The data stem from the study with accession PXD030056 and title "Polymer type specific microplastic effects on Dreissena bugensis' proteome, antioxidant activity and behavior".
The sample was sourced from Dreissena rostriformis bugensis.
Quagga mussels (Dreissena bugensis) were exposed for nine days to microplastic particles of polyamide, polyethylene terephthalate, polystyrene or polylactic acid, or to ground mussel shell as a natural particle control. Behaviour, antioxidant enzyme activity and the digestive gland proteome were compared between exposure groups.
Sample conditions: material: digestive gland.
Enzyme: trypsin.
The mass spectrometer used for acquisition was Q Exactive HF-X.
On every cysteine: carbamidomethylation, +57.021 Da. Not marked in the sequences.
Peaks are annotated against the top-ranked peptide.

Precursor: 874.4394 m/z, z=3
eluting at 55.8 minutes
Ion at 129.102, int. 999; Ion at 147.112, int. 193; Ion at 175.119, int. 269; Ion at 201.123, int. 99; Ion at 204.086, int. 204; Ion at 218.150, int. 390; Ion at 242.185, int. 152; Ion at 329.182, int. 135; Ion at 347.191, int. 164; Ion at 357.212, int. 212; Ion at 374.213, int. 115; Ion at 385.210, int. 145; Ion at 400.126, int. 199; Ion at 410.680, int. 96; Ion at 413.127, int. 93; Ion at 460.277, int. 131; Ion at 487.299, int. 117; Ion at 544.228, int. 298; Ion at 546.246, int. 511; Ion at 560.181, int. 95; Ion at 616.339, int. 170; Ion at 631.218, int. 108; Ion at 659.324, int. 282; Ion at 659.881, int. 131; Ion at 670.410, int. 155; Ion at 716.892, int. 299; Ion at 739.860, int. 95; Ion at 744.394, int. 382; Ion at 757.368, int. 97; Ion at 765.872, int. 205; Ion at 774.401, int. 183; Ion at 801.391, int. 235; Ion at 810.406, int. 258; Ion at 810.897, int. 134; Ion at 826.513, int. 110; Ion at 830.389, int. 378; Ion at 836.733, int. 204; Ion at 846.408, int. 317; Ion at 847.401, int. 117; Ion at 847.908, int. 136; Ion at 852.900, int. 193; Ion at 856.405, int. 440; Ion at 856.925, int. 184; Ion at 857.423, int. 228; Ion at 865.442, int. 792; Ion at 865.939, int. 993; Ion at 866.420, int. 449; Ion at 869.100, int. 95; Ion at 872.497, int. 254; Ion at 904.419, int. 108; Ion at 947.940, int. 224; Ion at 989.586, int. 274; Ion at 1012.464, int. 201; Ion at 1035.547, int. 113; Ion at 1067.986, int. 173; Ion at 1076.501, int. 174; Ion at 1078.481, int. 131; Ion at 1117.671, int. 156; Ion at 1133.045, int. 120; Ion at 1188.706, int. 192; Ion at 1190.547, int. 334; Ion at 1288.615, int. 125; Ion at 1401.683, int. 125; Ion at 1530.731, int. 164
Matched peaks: y1 +R = 175.119, y3 +QA = 374.213, y4 +I = 487.299, y5 +E = 616.339, y6 +Q = 744.394, y7 +K = 872.497, y8 +Y = 1035.547, y12++ = 739.860, y14++ +SQ = 847.401, y15++ +N = 904.419, y16++ +S = 947.940, y17++ +E = 1012.464, y18++ +Q = 1076.501, y19++ +I = 1133.045, y20++ +D = 1190.547, y21+++ +K = 836.733, b2 +IK = 242.185, b3 +D = 357.212, b18++ = 1067.986, y14++ 13C = 847.908
Candidate sequences:
1. IKDIQESNSQGEEQYKQEIQAR 90%
Modifications: none
Mass error: +9.0 ppm
Share of listed intensity explained: 25%
Bond coverage: 16 of 21
Precursor neutral mass: 2620.296 Da